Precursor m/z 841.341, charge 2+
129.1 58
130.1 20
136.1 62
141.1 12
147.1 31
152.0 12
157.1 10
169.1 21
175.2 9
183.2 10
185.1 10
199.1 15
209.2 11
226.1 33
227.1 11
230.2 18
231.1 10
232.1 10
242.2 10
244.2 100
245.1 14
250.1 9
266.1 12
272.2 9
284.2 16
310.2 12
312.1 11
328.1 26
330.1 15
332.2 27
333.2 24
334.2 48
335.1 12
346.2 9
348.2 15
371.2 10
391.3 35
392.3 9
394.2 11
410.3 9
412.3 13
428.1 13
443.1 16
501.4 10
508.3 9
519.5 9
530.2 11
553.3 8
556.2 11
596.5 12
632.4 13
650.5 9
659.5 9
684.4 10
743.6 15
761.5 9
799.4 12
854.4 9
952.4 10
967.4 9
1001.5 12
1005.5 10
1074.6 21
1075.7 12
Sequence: S(ph)VDKS(ph)DEELQFPK
Confidence in the match: 99%
PTMs: phosphorylation on S1 and phosphorylation on S5 | Molecular formula: C66H106N16O31P2 | Calculated monoisotopic mass: 1680.6685 Da | Explained intensity: 37% | From protein: Protein spire homolog 1 (Spire1, Q52KF3)
Labelled peaks:
ion	m/z
y1-18	129.1
y1	147.1
b2-98	169.1
y2-18	226.1
y2	244.2
b3-98	284.2
y3	391.3
y3 isotope	392.3
b4-98	412.3
y4-18	501.4
y5	632.4
y6	761.5
b8-98	952.4
y8	1005.5
y9-98	1074.6
y9-98 isotope	1075.7

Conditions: Sample organism: Mus musculus. The instrument was Orbitrap Fusion Lumos. Fragment tolerance: 0.5 m/z.